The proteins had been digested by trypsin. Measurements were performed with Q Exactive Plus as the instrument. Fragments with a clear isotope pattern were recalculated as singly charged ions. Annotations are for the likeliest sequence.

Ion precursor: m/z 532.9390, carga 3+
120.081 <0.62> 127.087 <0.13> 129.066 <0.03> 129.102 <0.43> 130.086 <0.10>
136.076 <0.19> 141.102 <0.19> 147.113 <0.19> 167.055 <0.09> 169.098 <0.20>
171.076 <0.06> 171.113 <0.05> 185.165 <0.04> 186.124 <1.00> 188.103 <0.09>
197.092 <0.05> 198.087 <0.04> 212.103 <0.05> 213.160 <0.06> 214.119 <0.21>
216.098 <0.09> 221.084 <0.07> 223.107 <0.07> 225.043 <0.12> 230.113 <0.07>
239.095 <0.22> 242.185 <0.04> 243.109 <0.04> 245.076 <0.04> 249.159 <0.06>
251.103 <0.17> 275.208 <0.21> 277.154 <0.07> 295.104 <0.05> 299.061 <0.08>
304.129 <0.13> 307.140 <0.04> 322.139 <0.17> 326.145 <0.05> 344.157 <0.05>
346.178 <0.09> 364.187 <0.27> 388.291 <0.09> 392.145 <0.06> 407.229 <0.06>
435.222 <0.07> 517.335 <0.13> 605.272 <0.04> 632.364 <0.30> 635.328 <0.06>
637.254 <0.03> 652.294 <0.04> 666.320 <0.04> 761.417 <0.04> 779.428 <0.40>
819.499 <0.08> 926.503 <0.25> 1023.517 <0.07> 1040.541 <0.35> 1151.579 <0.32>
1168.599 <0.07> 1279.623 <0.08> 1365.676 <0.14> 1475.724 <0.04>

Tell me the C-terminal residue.
That is lysine (K).

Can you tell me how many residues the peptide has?
13 residues.

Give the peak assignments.
120.08: immonium F, 129.10: y1-H2O, 130.09: y1-NH3, 147.11: y1, 186.12: a2, 188.10: internal NT-CO, 197.09: b2-NH3, 198.09: internal NT-H2O, 212.10: internal TQ-H2O, 214.12: b2, 216.10: internal NT, 230.11: internal TQ, 242.19: internal IK, 243.11: internal QN, 245.08: internal DE, 275.21: y2, 326.15: internal NTQ-H2O, 344.16: internal NTQ, 388.29: y3, 392.15: internal FDE, 517.34: y4, 632.36: y5, 635.33: y10^2, 761.42: y6-H2O, 779.43: y6, 926.50: y7, 1023.52: y8-NH3, 1040.54: y8, 1151.58: y9-NH3, 1168.60: y9, 1365.68: y11-H2O

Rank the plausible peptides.
NVNTQNFFDEIKK 99%

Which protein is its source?
Aminopeptidase N (BKM63_17695, A0A1J7CGN3), residues 400 to 412 (shared; other genes: 1).

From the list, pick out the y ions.
y1, y2, y3, y4, y5, y6, y7, y8, y9 and y10.

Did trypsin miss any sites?
No cut occurred after K12, so the count is 1.

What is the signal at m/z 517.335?
That peak, m/z 517.335, is y4: the last 4 residues (EIKK), charge 1+.